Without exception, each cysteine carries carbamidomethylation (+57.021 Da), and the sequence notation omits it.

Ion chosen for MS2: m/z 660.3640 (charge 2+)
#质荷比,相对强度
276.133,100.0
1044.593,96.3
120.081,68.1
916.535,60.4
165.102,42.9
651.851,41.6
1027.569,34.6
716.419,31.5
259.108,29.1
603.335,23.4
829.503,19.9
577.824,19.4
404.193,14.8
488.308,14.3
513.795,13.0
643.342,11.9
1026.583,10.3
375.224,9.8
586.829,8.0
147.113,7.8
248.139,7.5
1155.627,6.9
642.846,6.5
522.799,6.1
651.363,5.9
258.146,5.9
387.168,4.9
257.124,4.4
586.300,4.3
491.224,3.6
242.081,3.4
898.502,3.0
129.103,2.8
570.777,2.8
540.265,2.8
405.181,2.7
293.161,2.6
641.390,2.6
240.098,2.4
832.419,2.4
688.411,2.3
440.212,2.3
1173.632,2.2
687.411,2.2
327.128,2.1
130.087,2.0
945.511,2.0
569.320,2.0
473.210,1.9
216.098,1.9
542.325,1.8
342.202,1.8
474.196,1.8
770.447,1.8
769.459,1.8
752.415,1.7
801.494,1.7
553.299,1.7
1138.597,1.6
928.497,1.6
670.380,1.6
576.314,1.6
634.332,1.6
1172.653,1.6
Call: FQQSLLDLVEK 99%
PTMs: none
Formula: C60H98N14O19
Theoretical neutral mass: 1318.7133 Da
Precursor mass error: +0.1 ppm
Share of listed intensity explained: 72%
Order taken from the database: V9-E10
Ion assignments:
  120.081 F immonium
  129.103 y1-H2O
  130.087 y1-NH3
  147.113 y1
  216.098 QS internal
  248.139 a2
  257.124 QQ internal
  258.146 y2-H2O
  259.108 b2-NH3
  276.133 b2
  342.202 LLD internal
  375.224 y3
  387.168 b3-NH3
  404.193 b3
  473.210 b4-H2O
  474.196 b4-NH3
  488.308 y4
  491.224 b4
  513.795 y9-H2O²⁺
  522.799 y9²⁺
  577.824 y10-H2O²⁺
  586.300 b5-H2O
  586.829 y10²⁺
  603.335 y5
  651.363 p-H2O²⁺
  651.851 p-NH3²⁺
  716.419 y6
  829.503 y7
  832.419 b7
  916.535 y8
  945.511 b8
  1026.583 y9-H2O
  1027.569 y9-NH3
  1172.653 y10

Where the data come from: Fragmentation used: HCD. The peptides are synthetic standards.